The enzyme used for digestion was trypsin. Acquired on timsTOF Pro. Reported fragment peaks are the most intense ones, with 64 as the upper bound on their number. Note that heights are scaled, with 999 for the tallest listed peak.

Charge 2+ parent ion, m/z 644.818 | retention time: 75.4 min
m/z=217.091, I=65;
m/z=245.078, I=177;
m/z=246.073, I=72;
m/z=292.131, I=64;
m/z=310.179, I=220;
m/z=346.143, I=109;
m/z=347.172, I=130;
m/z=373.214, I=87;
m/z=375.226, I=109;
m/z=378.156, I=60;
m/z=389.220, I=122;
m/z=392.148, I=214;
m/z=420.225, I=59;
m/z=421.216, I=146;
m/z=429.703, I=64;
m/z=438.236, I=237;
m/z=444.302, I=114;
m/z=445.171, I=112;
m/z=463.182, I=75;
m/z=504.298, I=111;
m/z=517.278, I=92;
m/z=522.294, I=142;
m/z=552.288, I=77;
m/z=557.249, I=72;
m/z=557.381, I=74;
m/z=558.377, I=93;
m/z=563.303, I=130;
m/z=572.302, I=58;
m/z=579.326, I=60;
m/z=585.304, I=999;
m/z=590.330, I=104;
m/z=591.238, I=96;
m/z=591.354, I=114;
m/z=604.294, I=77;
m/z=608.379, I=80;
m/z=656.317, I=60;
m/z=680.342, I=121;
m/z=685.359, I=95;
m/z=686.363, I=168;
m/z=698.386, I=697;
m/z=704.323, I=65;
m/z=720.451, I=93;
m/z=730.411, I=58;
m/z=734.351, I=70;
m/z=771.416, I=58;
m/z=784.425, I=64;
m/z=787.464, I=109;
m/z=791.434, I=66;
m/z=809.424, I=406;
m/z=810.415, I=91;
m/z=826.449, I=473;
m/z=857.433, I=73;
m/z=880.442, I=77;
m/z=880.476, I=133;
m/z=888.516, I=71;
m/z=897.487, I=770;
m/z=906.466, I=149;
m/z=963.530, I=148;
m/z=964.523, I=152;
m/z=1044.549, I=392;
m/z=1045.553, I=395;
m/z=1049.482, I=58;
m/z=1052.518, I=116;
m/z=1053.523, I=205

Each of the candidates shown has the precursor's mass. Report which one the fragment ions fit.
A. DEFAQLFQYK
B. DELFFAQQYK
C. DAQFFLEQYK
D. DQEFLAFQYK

The answer is A.

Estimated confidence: confident
Identified fragments: 245.078: b2, 292.131: int QY, 310.179: y2, 347.172: int FAQ, 389.220: int QLF, 392.148: b3, 420.225: y3-H2O, 421.216: y3-NH3, 438.236: y3, 445.171: b4-H2O, 463.182: b4, 517.278: int QLFQ, 585.304: y4, 591.238: b5, 698.386: y5, 704.323: b6, 809.424: y6-NH3, 826.449: y6, 880.442: y7-NH3, 897.487: y7, 1044.549: y8, 1045.553: y8 13C